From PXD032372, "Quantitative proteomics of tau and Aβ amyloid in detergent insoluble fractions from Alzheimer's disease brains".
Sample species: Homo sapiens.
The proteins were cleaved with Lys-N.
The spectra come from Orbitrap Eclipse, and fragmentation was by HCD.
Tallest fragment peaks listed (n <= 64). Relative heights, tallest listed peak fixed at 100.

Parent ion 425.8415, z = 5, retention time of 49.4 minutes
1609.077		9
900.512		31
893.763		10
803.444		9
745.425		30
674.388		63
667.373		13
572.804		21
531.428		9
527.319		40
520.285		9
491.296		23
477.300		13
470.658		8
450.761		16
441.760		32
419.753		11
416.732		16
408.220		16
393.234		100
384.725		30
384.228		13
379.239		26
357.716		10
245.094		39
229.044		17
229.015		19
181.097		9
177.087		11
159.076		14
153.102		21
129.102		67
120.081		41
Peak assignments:
900.512 → y8
450.761 → y8++
572.804 → y10++
357.716 → b6++
393.234 → b7++
441.760 → b8++
491.296 → b9++
384.228 → b7-H2O++
384.725 → b7-NH3++
667.373 → int(PDLKNV)
Sequences that fit:
#1 KSRLQTAPVPM[Oxidation]PDLKNVKS	fairly high, 90%
Monoisotopic mass: 2124.1725 Da
Error: -0.7 ppm
Share of listed intensity explained: 36%
Cleavages seen: 5 of 18
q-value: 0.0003
From protein: Microtubule-associated protein tau (MAPT, P10636)
Order taken from the database: K1-T6, P10-M11, P12-S19